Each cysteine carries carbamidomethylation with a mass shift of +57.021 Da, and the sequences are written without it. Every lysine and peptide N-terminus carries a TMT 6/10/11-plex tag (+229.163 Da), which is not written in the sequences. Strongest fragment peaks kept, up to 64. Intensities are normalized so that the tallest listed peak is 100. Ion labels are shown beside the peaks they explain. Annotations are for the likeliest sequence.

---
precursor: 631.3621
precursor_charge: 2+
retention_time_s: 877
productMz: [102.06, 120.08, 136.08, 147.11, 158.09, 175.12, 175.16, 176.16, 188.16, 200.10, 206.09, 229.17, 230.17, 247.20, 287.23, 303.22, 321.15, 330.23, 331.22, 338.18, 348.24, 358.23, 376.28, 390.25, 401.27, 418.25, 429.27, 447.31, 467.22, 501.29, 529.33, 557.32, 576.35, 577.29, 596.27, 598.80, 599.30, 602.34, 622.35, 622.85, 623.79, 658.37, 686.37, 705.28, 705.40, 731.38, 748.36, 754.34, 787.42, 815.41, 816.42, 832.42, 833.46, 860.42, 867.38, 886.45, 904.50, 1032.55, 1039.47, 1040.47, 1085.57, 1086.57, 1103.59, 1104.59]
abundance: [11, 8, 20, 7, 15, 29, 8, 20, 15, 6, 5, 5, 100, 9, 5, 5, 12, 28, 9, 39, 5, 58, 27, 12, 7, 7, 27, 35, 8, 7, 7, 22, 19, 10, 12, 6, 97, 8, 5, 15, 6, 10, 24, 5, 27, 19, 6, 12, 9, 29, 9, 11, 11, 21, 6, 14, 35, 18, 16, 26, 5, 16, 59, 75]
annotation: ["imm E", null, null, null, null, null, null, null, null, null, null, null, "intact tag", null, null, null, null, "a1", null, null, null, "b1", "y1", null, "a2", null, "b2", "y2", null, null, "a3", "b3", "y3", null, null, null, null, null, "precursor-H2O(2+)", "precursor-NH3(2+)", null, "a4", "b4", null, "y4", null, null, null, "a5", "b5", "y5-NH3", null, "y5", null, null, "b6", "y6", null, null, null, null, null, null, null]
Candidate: QAQEEAK 99%
Elemental formula: C48[13C]8H94N12[15N]2O18 | Precursor mass error: +1.3 ppm | Explained intensity: 43% | Backbone bonds with an ion: 6 of 6 | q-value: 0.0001 | Organism: Homo sapiens | Neutral mass: 1260.710 Da | Residues whose order the peaks leave open: none

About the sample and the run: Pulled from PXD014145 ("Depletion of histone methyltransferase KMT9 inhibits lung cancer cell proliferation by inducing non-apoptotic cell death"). Origin (species): Homo sapiens. Experimental condition: strain: A549; material: cells; time: 3 days after transfection; medium: DMEM with 10% fetal calf serum; mixed conditions: siControl and siKMT9alpha knock-down, 4 replicates each. Digestion protease: trypsin. Precursors were fragmented using HCD; instrument: Q Exactive.